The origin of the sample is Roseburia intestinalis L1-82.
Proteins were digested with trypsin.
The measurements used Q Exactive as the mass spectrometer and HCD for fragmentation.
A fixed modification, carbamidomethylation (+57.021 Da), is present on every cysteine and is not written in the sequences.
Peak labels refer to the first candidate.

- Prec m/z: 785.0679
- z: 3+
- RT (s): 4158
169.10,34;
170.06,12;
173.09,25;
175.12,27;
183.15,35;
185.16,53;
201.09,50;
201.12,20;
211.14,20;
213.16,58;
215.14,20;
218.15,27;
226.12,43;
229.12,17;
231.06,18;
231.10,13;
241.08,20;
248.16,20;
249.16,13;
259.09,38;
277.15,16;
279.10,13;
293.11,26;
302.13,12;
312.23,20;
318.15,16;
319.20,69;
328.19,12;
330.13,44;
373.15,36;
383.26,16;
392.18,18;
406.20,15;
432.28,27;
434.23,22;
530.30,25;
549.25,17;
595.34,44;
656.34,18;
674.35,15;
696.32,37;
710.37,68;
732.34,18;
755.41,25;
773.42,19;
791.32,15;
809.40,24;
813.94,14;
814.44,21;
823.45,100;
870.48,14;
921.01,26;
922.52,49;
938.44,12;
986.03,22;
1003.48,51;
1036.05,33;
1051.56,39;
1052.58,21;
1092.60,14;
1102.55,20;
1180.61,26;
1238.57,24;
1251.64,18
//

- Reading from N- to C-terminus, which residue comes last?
  Lysine, written K.

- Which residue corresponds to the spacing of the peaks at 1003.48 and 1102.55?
  The spacing comes out at 99.07. That corresponds to valine (V), residue mass 99.07.

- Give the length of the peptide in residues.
  22 residues.

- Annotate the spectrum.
  173.09 → internal TA
185.16 → a2
201.09 → internal AE
201.12 → y2-NH3
213.16 → b2
215.14 → internal LT
218.15 → y2
229.12 → internal EV
231.06 → internal N(deam)D
231.10 → internal EE-CO
241.08 → internal EE-H2O
249.16 → internal YL-CO
259.09 → internal EE
277.15 → internal YL
279.10 → internal DY
302.13 → internal SVN(deam)
312.23 → b3
318.15 → internal VAM(ox)
319.20 → y3
328.19 → internal VID
330.13 → internal VN(deam)D
383.26 → b4
392.18 → internal IDY
432.28 → y4
530.30 → b5
595.34 → y5
656.34 → b7-H2O
674.35 → b7
710.37 → y6
755.41 → b8-H2O
773.42 → b8
823.45 → y7
922.52 → y8
1003.48 → b10
1051.56 → y9
1102.55 → b11
1180.61 → y10
1251.64 → y11

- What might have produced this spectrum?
  VIVAM(ox)GSVN(deam)DVAEEVIDYLTAK
Posterior probability: 95%

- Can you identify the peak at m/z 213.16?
  That's b2 at m/z 213.16, in other words the first 2 residues (VI), charge 1+.

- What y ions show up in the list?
  y2, y3, y4, y5, y6, y7, y8, y9, y10 and y11.

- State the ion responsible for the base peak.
  m/z 823.45 is due to y7, that is, the last 7 residues (IDYLTAK), charge 1+.